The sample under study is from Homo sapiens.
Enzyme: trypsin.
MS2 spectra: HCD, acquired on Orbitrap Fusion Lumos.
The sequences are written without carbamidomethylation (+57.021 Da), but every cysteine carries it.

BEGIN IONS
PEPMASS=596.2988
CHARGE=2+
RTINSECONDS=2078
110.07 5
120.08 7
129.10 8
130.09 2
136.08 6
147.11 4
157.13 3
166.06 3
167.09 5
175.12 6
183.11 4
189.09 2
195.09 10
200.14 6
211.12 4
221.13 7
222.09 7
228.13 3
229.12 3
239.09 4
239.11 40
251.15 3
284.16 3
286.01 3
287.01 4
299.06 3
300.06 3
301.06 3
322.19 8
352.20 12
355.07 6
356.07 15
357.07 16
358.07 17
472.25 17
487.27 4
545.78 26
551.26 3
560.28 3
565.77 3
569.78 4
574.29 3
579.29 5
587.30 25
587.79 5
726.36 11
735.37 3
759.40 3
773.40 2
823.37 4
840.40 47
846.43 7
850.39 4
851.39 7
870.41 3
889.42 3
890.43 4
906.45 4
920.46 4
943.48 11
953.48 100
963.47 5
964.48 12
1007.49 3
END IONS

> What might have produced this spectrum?
THLNFQEFR
Confidence in the match: high, 99%

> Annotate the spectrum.
110.07: imm H, 120.08: imm F, 175.12: y1, 200.14: int(LN-CO), 211.12: a2, 228.13: int(LN), 239.11: b2, 251.15: int(HL), 322.19: y2, 352.20: b3, 545.78: y8++, 579.29: y4, 587.79: precursor-NH3++, 726.36: y5, 823.37: y6-NH3, 840.40: y6, 870.41: b7, 953.48: y7

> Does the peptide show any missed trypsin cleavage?
No site was missed.